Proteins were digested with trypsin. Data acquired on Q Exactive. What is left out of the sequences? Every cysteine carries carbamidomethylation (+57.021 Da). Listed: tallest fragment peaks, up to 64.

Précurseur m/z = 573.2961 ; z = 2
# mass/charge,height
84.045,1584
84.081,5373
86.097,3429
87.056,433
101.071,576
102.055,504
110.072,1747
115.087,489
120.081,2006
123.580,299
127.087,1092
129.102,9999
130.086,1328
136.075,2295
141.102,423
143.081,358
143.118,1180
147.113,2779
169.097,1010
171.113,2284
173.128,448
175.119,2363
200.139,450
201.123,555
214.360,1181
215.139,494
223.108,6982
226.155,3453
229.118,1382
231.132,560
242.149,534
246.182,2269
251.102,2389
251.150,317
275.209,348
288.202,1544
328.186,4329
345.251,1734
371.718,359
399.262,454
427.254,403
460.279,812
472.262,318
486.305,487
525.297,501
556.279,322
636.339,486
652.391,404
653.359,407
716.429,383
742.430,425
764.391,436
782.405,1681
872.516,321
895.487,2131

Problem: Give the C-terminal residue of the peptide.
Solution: K, that is, lysine.

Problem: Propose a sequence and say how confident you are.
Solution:
- SYLEQSYKK (prob. 99%)

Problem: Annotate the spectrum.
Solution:
y1-H2O: 129.102
a2: 223.108
immonium K-NH3: 84.081
immonium L/I: 86.097
y1: 147.113
b2: 251.102
immonium Y: 136.075
y7: 895.487
y6: 782.405
immonium E-H2O: 84.045
y1-NH3: 130.086
immonium Q: 101.071
immonium E: 102.055
y4: 525.297
y5-NH3: 636.339
y6-H2O: 764.391
y5: 653.359
y2: 275.209

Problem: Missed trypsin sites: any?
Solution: Yes: after K8 (1 in all).

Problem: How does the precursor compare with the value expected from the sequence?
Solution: With a calculated m/z of 573.2955, the error comes to +1.1 ppm.